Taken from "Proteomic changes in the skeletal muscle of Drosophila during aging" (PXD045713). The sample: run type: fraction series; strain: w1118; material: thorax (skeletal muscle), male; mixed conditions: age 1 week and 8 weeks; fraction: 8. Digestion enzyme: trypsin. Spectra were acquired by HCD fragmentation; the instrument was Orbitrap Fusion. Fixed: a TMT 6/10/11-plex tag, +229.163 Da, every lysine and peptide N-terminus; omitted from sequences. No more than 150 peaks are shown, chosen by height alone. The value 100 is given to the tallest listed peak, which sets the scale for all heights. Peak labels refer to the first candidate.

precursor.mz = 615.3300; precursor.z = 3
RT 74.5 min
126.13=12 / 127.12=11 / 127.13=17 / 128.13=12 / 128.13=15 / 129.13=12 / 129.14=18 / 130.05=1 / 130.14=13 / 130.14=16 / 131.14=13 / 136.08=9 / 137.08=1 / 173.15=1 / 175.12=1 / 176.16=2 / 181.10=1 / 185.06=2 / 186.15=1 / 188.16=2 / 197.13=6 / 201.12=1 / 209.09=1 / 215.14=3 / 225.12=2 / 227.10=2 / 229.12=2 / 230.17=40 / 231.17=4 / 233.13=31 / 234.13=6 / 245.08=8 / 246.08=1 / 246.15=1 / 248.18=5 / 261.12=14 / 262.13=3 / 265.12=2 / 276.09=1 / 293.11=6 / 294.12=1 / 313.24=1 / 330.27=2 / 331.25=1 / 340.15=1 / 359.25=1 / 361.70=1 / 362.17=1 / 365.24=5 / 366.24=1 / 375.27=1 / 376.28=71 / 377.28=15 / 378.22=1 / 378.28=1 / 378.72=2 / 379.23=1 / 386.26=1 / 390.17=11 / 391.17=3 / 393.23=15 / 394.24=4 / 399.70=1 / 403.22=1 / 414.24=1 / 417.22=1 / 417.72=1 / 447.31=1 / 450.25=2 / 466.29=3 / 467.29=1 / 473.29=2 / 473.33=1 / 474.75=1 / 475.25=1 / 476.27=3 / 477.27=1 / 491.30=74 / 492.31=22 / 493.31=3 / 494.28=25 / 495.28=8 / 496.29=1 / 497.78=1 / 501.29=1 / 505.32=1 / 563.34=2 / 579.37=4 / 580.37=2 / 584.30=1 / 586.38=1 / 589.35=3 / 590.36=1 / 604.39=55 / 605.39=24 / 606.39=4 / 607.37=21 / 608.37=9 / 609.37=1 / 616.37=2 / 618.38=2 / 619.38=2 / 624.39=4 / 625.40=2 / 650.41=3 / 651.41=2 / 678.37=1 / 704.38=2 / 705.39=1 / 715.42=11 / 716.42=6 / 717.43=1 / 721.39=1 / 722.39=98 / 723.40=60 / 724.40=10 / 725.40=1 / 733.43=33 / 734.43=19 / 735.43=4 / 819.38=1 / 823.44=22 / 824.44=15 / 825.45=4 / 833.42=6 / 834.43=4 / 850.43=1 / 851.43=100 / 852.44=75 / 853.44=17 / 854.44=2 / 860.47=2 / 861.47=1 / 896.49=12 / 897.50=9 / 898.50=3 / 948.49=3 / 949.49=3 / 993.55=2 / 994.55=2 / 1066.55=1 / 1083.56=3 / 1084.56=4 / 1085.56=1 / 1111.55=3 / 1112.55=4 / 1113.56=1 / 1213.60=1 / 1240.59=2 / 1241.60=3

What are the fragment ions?
y1 (376.28); y2 (491.30); y2++ (246.15); y3 (604.39); y4 (733.43); y5 (896.49); y6 (993.55); b1 (393.23); b2 (494.28); b3 (607.37); b4 (722.39); b5 (851.43); b6 (948.49); b7 (1111.55); b8 (1240.59); y1-NH3 (359.25); y2-H2O (473.29); y3-H2O (586.38); y4-H2O (715.42); b2-H2O (476.27); b3-H2O (589.35); b4-H2O (704.38); b5-H2O (833.42); a1 (365.24); a2 (466.29); a3 (579.37); a5 (823.44); a7 (1083.56); int. TL-H2O (197.13); int. LD-CO (201.12); int. EP-H2O (209.09); int. TL (215.14); int. EP (227.10); int. LD (229.12); int. PY-CO (233.13); int. DE (245.08); int. PY (261.12); int. YE-CO (265.12); int. YE (293.11); int. EPY (390.17); Imm-Y (136.08); intact tag (230.17); tag reporter (126.13); tag reporter (127.12); tag reporter (127.13); tag reporter (128.13); tag reporter (128.13); tag reporter (129.13); tag reporter (129.14); tag reporter (130.14); tag reporter (130.14); tag reporter (131.14); Imm-Y M+1 (137.08); intact tag M+1 (231.17); int. PY-CO M+1 (234.13); int. DE M+1 (246.08); int. PY M+1 (262.13); int. YE M+1 (294.12); a1 M+1 (366.24); y1 M+1 (377.28); y1 M+2 (378.28); int. EPY M+1 (391.17); b1 M+1 (394.24); a2 M+1 (467.29); b2-H2O M+1 (477.27); y2 M+1 (492.31); y2 M+2 (493.31); b2 M+1 (495.28); b2 M+2 (496.29); a3 M+1 (580.37); b3-H2O M+1 (590.36); y3 M+1 (605.39); y3 M+2 (606.39); b3 M+1 (608.37); b3 M+2 (609.37); b4-H2O M+1 (705.39); y4-H2O M+1 (716.42); y4-H2O M+2 (717.43); b4 M+1 (723.40); b4 M+2 (724.40); b4 M+3 (725.40); y4 M+1 (734.43); y4 M+2 (735.43); a5 M+1 (824.44); a5 M+2 (825.45); b5-H2O M+1 (834.43); b5 M+1 (852.44); b5 M+2 (853.44); b5 M+3 (854.44); y5 M+1 (897.50); y5 M+2 (898.50); b6 M+1 (949.49); y6 M+1 (994.55)

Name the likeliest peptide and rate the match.
YTLDEPYELDK
ID confidence: 99%